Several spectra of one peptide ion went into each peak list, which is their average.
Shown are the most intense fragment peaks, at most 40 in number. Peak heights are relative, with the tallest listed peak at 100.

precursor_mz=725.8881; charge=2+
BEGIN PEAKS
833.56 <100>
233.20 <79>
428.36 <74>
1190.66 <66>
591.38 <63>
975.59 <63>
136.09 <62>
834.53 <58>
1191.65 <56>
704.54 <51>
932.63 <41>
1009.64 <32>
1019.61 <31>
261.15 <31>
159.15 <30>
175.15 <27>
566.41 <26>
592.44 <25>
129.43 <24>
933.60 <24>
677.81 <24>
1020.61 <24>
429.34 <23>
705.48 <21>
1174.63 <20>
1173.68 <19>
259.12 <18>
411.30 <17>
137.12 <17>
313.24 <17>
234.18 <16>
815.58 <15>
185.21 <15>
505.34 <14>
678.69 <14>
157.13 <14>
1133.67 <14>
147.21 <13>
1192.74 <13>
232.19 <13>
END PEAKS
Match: FLGNSVEIYPVGR - 99%
Modified residues: none | Molecular formula: C67H103N17O19 | Theoretical neutral mass: 1449.7616 Da | Explained intensity: 74% | Stretches of unproven order: F1-L2, P10-V11
Fragment ions:
136.09: imm. Y
157.13: y1-H2O+
175.15: y1+
232.19: y2+
233.20: a2+
261.15: b2+
313.24: y3-H2O+
411.30: y4-NH3+
428.36: y4+
429.34: y4+ M+1
591.38: y5+
592.44: y5+ M+1
704.54: y6+
705.48: y6+ M+1
815.58: y7-H2O+
833.56: y7+
834.53: y7+ M+1
932.63: y8+
933.60: y8+ M+1
1019.61: y9+
1020.61: y9+ M+1
1133.67: y10+
1173.68: y11-NH3+
1190.66: y11+
1191.65: y11+ M+1

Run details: Sample origin: Zea mays. MS2 fragmentation method: HCD. Fragment m/z values are accurate only to about 0.5.